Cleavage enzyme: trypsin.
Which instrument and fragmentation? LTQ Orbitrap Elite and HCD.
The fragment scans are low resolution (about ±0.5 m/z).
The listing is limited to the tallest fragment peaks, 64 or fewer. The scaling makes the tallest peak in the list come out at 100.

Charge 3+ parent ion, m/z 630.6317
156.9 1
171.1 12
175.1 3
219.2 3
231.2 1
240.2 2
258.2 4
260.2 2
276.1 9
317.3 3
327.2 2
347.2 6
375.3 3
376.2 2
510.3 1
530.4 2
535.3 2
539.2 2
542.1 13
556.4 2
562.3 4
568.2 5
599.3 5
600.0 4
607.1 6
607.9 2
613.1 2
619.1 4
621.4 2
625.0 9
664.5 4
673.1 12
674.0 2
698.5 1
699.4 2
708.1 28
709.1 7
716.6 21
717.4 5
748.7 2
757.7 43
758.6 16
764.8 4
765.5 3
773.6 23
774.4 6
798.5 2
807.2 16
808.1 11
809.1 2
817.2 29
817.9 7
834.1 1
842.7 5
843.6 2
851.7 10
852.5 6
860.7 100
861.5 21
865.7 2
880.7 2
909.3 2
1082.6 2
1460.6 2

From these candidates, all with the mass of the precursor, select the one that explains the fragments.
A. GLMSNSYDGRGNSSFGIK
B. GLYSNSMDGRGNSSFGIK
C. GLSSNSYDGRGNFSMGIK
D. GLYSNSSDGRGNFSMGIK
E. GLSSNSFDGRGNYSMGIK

E, that is, GLSSNSFDGRGNYSMGIK.

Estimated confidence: 99%
Peak annotations: 317.3 y_3; 1082.6 y_10; 542.1 y_10++; 599.3 y_11++; 673.1 y_12++; 716.6 y_13++; 773.6 y_14++; 817.2 y_15++; 860.7 y_16++; 171.1 b_2; 258.2 b_3; 708.1 y_13-NH3++; 240.2 b_3-H2O; 327.2 b_4-H2O; 851.7 y_16-H2O++ or y_16-NH3++; 625.0 p-H2O+++